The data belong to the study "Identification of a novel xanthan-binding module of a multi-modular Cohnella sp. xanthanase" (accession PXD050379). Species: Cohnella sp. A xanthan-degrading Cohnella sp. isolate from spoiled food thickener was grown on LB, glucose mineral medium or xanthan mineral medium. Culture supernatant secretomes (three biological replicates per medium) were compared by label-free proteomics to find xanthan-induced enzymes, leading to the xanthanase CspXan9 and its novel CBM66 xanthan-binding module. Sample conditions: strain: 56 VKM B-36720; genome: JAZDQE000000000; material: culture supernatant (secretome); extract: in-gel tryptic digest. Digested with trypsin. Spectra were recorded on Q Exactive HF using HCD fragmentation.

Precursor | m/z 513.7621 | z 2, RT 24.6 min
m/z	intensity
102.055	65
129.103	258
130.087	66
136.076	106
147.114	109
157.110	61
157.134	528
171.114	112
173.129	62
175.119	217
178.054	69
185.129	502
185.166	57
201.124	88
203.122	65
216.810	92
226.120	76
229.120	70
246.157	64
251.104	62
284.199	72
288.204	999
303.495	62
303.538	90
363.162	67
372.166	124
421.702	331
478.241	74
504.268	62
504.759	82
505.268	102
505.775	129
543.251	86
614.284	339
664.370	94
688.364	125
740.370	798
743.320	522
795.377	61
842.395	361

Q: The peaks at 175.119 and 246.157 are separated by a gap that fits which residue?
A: The match is alanine (A): gap 71.038, residue mass 71.037.

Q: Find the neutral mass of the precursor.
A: 1025.510 Da, i.e. (m/z − 1.00728) × 2.

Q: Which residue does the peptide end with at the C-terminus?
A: Residue: arginine (R).

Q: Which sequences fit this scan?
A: ALVEAC[+57.0215]HAR - 0.99

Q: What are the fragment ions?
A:
175.119: y1 +R
246.157: y2 +A
543.251: y4 +C[+57.0215]H
614.284: y5 +A
743.320: y6 +E
372.166: y6++
842.395: y7 +V
421.702: y7++
478.241: y8++ +L
185.129: b2 +AL
284.199: b3 +V
157.110: y1-H2O
363.162: y6-H2O++
157.134: a2
504.759: prec-H2O++
201.124: internal-VE-CO
229.120: internal-VE
102.055: imm. E

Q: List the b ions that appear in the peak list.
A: b2 and b3.